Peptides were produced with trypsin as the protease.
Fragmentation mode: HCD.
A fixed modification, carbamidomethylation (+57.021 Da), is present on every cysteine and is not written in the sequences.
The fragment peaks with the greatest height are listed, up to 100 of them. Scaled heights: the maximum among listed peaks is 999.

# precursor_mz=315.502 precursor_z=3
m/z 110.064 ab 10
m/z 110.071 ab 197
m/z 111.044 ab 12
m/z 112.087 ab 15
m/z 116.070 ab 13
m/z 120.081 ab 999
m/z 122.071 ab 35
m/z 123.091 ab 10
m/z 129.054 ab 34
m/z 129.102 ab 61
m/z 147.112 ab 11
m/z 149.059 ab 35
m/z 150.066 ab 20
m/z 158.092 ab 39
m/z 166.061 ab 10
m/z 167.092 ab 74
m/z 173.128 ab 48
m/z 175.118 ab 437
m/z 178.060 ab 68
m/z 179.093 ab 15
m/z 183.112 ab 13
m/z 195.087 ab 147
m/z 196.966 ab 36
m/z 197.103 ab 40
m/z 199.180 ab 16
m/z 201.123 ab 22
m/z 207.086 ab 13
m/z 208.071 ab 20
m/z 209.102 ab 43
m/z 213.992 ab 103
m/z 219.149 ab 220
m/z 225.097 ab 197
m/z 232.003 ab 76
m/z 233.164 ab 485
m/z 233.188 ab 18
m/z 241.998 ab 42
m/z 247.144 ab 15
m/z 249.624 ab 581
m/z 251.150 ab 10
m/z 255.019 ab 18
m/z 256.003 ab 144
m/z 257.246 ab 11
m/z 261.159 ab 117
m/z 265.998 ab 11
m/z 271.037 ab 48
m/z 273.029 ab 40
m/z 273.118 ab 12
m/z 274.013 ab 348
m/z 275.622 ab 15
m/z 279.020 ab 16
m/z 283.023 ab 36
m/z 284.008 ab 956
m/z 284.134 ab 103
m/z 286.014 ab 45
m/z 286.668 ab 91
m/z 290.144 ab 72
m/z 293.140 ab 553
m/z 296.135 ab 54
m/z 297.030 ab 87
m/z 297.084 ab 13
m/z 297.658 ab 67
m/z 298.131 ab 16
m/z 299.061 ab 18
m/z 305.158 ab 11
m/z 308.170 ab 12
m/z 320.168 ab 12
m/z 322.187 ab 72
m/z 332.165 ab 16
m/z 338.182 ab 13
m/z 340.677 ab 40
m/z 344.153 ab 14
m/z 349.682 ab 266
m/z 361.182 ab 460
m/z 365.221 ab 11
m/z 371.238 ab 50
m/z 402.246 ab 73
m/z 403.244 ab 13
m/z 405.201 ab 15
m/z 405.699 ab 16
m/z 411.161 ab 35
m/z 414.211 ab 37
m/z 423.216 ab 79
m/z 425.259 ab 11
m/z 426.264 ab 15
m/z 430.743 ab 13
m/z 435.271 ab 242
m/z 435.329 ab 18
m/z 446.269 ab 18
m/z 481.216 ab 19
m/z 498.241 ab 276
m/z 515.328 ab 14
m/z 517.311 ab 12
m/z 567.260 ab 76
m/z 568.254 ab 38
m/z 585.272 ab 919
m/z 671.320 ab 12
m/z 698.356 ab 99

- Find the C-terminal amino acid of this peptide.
  Arginine, symbol R.

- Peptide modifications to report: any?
  Nope.

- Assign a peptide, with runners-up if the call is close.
  VFLSHADR (99%)

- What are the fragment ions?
  immonium H: 110.071
immonium R-NH3: 112.087
immonium F: 120.081
y1-NH3: 158.092
internal-LS-CO: 173.128
y1: 175.118
internal-LS-H2O: 183.112
internal-SH-CO: 197.103
internal-LS: 201.123
internal-SH-H2O: 207.086
internal-HA: 209.102
a2: 219.149
internal-SH: 225.097
internal-FL-CO: 233.164
b2: 247.144
y4 2+: 249.624
internal-FL: 261.159
y2-NH3: 273.118
y5-H2O 2+: 284.134
y2: 290.144
y5 2+: 293.140
internal-SHA: 296.135
internal-LSH: 338.182
y6-H2O 2+: 340.677
y3-NH3: 344.153
y6 2+: 349.682
y3: 361.182
internal-SHAD: 411.161
y7-H2O 2+: 414.211
y7 2+: 423.216
y4-NH3: 481.216
y4: 498.241
y5-H2O: 567.260
y5: 585.272
y6: 698.356

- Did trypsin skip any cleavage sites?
  Missed sites: 0.

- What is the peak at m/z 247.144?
  m/z: 247.144 | Ion: b2 | Description: the first 2 residues (VF), charge 1+